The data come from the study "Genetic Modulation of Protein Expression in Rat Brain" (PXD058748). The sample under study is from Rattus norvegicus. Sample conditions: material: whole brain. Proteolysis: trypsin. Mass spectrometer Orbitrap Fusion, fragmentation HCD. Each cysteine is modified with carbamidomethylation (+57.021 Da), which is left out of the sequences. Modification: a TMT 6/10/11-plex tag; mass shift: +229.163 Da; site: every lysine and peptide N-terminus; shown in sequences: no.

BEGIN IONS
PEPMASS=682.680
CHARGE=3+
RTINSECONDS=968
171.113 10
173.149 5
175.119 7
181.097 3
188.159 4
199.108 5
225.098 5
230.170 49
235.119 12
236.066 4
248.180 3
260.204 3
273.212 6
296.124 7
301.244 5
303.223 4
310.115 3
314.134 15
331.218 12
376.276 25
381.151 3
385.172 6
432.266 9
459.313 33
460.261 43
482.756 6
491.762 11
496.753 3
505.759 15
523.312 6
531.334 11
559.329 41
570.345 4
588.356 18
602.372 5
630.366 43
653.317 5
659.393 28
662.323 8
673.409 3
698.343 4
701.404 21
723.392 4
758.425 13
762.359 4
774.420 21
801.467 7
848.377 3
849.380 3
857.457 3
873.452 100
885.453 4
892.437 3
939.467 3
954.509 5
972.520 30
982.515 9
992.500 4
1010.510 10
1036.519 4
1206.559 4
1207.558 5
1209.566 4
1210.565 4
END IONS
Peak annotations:
  171.113 int VA
  181.097 int PT-H2O
  199.108 int PT
  230.170 whole tag
  235.119 int HP
  296.124 int PTD-H2O
  303.223 a(1)
  310.115 int GDH
  314.134 int PTD
  331.218 b(1)
  376.276 y(1)
  381.151 int AGDH
  385.172 int PTDA
  432.266 a(2)
  459.313 y(2)-CH4SO
  460.261 b(2)
  496.753 b(8)-H2O++
  505.759 b(8)++
  523.312 y(2)
  531.334 a(3)
  559.329 b(3)
  588.356 y(3)-CH4SO
  602.372 a(4)
  630.366 b(4)
  653.317 b(11)-H2O++
  659.393 y(4)-CH4SO
  662.323 b(11)++
  673.409 a(5)
  701.404 b(5)
  723.392 y(4)
  758.425 b(6)
  762.359 b(13)++
  774.420 y(5)-CH4SO
  873.452 b(7)
  939.467 y(6)
  972.520 y(7)-CH4SO
  982.515 a(8)
  992.500 b(8)-H2O
  1010.510 b(8)
  1036.519 y(7)
Assignment: TEVAAGDHPTDAEM[+15.9949]K
Est. probability: 0.99
Other contenders: none
Chemical formula: C80[13C]8H142N20[15N]2O31S
Intensity explained: 85%
Bond coverage: 12 of 14
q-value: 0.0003
Protein match: Peptidyl-prolyl cis-trans isomerase FKBP4 (Fkbp4, Q9QVC8)
Position in protein: 427-441
Precursor neutral mass: 2045.018 Da
Residues whose order the peaks leave open: T10-D11, A12-E13